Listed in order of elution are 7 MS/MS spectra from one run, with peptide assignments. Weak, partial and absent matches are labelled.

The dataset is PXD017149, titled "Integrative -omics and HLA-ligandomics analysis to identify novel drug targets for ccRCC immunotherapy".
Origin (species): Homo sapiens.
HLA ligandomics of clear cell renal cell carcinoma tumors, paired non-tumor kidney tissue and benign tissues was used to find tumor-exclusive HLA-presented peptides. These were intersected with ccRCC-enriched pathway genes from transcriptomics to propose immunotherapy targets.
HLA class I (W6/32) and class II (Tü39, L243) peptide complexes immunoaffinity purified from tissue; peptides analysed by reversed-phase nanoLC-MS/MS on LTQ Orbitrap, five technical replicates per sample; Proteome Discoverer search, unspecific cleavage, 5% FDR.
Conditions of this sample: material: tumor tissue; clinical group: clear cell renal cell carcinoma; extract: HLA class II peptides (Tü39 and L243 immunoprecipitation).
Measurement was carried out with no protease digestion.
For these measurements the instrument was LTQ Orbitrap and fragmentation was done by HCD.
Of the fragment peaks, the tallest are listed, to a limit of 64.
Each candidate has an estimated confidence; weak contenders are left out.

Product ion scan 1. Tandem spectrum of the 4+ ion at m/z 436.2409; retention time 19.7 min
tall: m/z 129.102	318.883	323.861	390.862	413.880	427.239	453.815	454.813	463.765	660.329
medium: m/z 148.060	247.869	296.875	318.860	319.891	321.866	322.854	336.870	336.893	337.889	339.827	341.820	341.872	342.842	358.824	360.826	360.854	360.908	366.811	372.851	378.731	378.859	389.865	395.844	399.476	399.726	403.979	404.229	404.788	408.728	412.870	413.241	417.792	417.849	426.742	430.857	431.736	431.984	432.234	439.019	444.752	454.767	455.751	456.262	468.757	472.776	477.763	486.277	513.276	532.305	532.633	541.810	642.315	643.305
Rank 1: RQIRQGNTKQRIDE
Match confidence: highly likely, 90%
Measured neutral mass: 1740.934 Da
Order not shown by the fragments: R1-N7, I12-D13
Annotation: 148.060 -> y1, 660.329 -> y5, 427.239 -> b7 2+, 477.763 -> b8 2+, 541.810 -> b9 2+, 404.229 -> b10 3+, 456.262 -> b11 3+, 642.315 -> y5-H2O, 643.305 -> y5-NH3, 468.757 -> b8-H2O 2+, 431.736 -> p-H2O 4+, 431.984 -> p-NH3 4+, 432.234 -> p-NH3 4+ iso1

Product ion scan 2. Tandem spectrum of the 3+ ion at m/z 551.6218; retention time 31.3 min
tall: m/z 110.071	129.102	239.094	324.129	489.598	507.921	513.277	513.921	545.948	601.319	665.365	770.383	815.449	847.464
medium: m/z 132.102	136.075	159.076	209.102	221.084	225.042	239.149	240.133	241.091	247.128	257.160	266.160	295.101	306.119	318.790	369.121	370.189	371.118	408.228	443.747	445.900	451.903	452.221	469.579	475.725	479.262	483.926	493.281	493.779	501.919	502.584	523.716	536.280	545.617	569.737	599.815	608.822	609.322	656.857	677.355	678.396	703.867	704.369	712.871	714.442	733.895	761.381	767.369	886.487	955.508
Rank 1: DAHKSEVAHRFKDL
Match confidence: almost certain, 99%
From protein: Albumin (ALB, P02768)
Position in protein: 25-38
Taxon: Homo sapiens
Measured neutral mass: 1651.844 Da
Order not shown by the fragments: S5-E6, R10-K12
Annotation: 132.102 -> y1, 247.128 -> y2, 678.396 -> y5, 815.449 -> y6, 408.228 -> y6 2+, 886.487 -> y7, 443.747 -> y7 2+, 493.281 -> y8 2+, 601.319 -> y10 2+, 665.365 -> y11 2+, 733.895 -> y12 2+, 489.598 -> y12 3+, 513.277 -> y13 3+, 324.129 -> b3, 452.221 -> b4, 767.369 -> b7, 703.867 -> b12 2+, 761.381 -> b13 2+, 656.857 -> y11-NH3 2+, 306.119 -> b3-H2O, 159.076 -> a2, 545.617 -> p-H2O 3+, 545.948 -> p-NH3 3+, 110.071 -> immonium H, 493.779 -> y8 2+ iso1, 704.369 -> b12 2+ iso1

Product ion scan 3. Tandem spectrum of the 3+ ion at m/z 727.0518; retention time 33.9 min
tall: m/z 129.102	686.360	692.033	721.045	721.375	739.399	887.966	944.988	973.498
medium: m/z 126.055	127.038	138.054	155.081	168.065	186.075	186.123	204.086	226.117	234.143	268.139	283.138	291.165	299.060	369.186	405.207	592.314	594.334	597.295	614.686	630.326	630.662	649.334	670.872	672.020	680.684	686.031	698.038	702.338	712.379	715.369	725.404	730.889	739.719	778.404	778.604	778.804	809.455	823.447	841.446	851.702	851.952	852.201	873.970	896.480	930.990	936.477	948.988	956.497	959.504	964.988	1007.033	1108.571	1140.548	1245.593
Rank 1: [-17.0265]-QRTPKIQVYSRHPAENGKS
Match confidence: almost certain, 99%
From protein: Beta-2-microglobulin (B2M, P61769)
Position in protein: 22-40
Taxon: Homo sapiens
Measured neutral mass: 2178.134 Da
Order not shown by the fragments: Q1-R2, P4-K5, I6-V8, Y9-R11, P13-A14, K18-S19
Annotation: 234.143 -> y2, 291.165 -> y3, 405.207 -> y4, 702.338 -> y7, 1245.593 -> y11, 956.497 -> y17 2+, 268.139 -> b2, 369.186 -> b3, 594.334 -> b5, 670.872 -> b11 2+, 739.399 -> b12 2+, 823.447 -> b14 2+, 887.966 -> b15 2+, 944.988 -> b16 2+, 973.498 -> b17 2+, 730.889 -> b12-NH3 2+, 936.477 -> b16-NH3 2+, 964.988 -> b17-NH3 2+, 721.045 -> p-H2O 3+, 721.375 -> p-NH3 3+, 597.295 -> int(PAENGK)

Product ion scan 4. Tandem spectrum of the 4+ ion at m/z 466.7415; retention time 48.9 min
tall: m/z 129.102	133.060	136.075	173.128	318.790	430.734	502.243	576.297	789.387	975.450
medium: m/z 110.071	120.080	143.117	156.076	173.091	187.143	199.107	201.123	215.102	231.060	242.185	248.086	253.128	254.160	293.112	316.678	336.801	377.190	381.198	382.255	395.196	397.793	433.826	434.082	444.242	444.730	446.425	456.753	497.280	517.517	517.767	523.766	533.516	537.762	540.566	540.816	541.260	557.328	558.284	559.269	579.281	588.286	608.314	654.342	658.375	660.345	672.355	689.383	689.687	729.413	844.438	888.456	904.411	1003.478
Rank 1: HGTAPPDLDLSAINDKSI
Match confidence: about even, 60%
Measured neutral mass: 1862.937 Da
Annotation: 576.297 -> y5, 689.383 -> y6, 789.387 -> b8, 395.196 -> b8 2+, 904.411 -> b9, 588.286 -> b12 2+, 201.123 -> y2-H2O, 444.242 -> y4-H2O, 558.284 -> y5-H2O, 559.269 -> y5-NH3, 672.355 -> y6-NH3, 579.281 -> b12-H2O 2+, 110.071 -> immonium H

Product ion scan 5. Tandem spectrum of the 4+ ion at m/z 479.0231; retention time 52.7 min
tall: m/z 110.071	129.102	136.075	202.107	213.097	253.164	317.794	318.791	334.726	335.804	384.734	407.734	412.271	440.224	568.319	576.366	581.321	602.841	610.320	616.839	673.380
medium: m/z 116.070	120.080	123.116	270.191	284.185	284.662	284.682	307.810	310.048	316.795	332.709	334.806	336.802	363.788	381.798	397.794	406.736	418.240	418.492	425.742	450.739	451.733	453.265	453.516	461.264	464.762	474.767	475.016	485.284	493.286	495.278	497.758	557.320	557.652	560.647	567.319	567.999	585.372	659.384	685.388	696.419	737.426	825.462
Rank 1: KDLRREISYAIKNIHG
Match confidence: highly likely, 90%
From protein: Dynamin-2 (DNM2, P50570)
Position in protein: 382-397
Taxon: Homo sapiens
Measured neutral mass: 1912.063 Da
Order not shown by the fragments: K1-D2, L3-Y9, N13-I14, H15-G16
Annotation: 213.097 -> y2, 440.224 -> y4, 568.319 -> y5, 284.662 -> y5 2+, 557.320 -> y14 3+, 418.240 -> y14 4+, 581.321 -> b9 2+, 616.839 -> b10 2+, 673.380 -> b11 2+, 737.426 -> b12 2+, 474.767 -> p-NH3 4+, 493.286 -> int(KNIH), 110.071 -> immonium H, 136.075 -> immonium Y, 418.492 -> y14 4+ iso1, 475.016 -> p-NH3 4+ iso1, 557.652 -> y14 3+ iso1

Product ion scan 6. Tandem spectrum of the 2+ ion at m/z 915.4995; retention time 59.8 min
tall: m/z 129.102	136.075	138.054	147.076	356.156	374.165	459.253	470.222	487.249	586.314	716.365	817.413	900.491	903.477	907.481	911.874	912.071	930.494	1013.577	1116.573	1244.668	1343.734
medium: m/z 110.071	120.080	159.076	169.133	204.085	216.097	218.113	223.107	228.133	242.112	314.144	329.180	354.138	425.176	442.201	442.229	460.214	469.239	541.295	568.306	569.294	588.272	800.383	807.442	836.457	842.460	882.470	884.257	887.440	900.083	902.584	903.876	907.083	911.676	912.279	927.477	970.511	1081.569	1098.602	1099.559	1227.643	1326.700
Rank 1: SATNIVKWITKQQNAQ
Match confidence: almost certain, 99%
From protein: Alpha-2-macroglobulin (A2M, P01023)
Position in protein: 1230-1245
Taxon: Homo sapiens
Measured neutral mass: 1828.984 Da
Order not shown by the fragments: S1-A2, T3-N4, Q13-N14
Annotation: 147.076 -> y1, 218.113 -> y2, 460.214 -> y4, 588.272 -> y5, 716.365 -> y6, 817.413 -> y7, 930.494 -> y8, 1116.573 -> y9, 1244.668 -> y10, 1343.734 -> y11, 836.457 -> y14 2+, 159.076 -> b2, 374.165 -> b4, 487.249 -> b5, 586.314 -> b6, 900.491 -> b8, 1013.577 -> b9, 842.460 -> b15 2+, 314.144 -> y3-H2O, 442.201 -> y4-H2O, 800.383 -> y7-NH3, 1227.643 -> y10-NH3, 1326.700 -> y11-NH3, 242.112 -> b3-H2O, 356.156 -> b4-H2O, 469.239 -> b5-H2O, 470.222 -> b5-NH3, 568.306 -> b6-H2O, 569.294 -> b6-NH3, 882.470 -> b8-H2O, 459.253 -> a5, 216.097 -> int(TN), 228.133 -> int(NI), 329.180 -> int(TNI)

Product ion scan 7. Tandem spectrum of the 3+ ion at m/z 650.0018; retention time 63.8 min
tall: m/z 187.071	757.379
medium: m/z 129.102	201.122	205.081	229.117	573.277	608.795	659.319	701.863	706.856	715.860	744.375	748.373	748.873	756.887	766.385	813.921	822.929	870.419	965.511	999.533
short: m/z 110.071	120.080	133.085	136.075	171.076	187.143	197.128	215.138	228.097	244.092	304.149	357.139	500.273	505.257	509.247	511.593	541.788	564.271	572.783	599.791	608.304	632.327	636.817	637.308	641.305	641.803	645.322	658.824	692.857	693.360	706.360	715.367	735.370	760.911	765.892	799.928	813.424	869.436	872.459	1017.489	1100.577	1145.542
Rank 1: [+42.0106]-AGGEAGVTLGQPHLSRQDL
Match confidence: highly likely, 90%
Measured neutral mass: 1946.984 Da
Order not shown by the fragments: A1-G2, G6-Q11, P12-L19
Annotation: 965.511 -> y8, 760.911 -> y14 2+, 171.076 -> b2, 228.097 -> b3, 357.139 -> b4, 229.117 -> y2-H2O, 110.071 -> immonium H